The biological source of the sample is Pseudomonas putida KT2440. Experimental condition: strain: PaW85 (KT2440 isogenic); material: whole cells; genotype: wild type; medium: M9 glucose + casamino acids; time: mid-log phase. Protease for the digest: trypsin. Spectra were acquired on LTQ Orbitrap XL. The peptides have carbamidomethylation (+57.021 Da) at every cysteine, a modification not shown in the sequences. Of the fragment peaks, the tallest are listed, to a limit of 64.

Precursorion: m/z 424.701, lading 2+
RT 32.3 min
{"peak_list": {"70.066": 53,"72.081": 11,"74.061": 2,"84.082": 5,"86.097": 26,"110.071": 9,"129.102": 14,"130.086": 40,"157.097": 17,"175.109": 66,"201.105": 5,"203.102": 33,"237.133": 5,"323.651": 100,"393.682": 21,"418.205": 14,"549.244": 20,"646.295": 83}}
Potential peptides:
1) TTPMNER (confidence 95%)
Modifications: none; Elemental formula: C33H57N11O13S; Monoisotopic mass: 847.3858 Da; Share of listed intensity explained: 71%; Backbone bonds with an ion: 3 of 6; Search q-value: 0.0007; Protein: Cytochrome C (PP_1659, Q88MB5); Observed mass: 847.387 Da
Peak labels: 418.205: y3, 549.244: y4, 646.295: y5, 323.651: y5^2, 203.102: b2, 74.061: a1, 175.109: a2, 70.066: immonium P